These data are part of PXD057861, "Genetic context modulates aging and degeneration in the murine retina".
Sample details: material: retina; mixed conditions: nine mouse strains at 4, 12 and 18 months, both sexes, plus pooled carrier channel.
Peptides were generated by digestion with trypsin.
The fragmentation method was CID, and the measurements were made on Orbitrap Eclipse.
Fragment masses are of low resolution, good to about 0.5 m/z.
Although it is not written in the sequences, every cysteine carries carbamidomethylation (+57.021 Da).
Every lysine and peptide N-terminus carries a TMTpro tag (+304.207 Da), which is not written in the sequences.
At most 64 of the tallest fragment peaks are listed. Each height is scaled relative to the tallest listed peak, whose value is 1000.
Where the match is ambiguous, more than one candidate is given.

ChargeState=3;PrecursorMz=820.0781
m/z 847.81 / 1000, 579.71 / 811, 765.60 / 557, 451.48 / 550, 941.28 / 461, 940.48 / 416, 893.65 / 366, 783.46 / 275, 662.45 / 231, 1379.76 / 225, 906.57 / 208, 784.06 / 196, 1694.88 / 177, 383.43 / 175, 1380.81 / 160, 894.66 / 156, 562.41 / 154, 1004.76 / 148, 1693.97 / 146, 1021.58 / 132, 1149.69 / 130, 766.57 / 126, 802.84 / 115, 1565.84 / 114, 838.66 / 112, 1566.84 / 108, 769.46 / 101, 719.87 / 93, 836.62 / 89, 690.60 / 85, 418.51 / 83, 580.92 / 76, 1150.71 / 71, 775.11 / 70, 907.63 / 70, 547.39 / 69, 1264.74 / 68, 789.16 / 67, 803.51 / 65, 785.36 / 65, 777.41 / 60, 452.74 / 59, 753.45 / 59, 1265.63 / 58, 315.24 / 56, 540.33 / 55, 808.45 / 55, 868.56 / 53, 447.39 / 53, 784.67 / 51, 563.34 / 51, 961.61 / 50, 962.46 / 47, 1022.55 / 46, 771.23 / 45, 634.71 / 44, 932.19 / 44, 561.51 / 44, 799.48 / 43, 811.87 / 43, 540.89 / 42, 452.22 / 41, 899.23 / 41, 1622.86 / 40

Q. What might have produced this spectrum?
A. IEDPFDQDDWGAWQK
Confidence: 99%

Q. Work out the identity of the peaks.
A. b12++ at 847.81; y2 at 579.71; y3 at 765.60; y1 at 451.48; b13++ at 940.48; y5 at 893.65; b10++ at 783.46; b3 at 662.45; b9 at 1379.76; b5 at 906.57; b12 iso1 at 1694.88; y3++ at 383.43; b9 iso1 at 1380.81; y5 iso1 at 894.66; y2-NH3 at 562.41; b14++ at 1004.76; b12 at 1693.97; b7 at 1149.69; y3 iso1 at 766.57; b10 at 1565.84; b12-H2O++ at 838.66; b10 iso1 at 1566.84; y4 at 836.62; b9++ at 690.60; b1 at 418.51; b7 iso1 at 1150.71; b5 iso1 at 907.63; b2 at 547.39; b8 at 1264.74; b8 iso1 at 1265.63; y6++ at 540.33; y5++ at 447.39; y2-NH3 iso1 at 563.34; y2-H2O at 561.51; y12++ at 899.23; b11 at 1622.86

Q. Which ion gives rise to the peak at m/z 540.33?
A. You are looking at y6++ at m/z 540.33, which corresponds to the last 6 residues (WGAWQK), charge 2+.

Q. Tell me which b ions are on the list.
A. b1, b2, b3, b5, b7, b8, b9, b10, b11, b12, b13 and b14.

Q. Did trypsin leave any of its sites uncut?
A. No, none.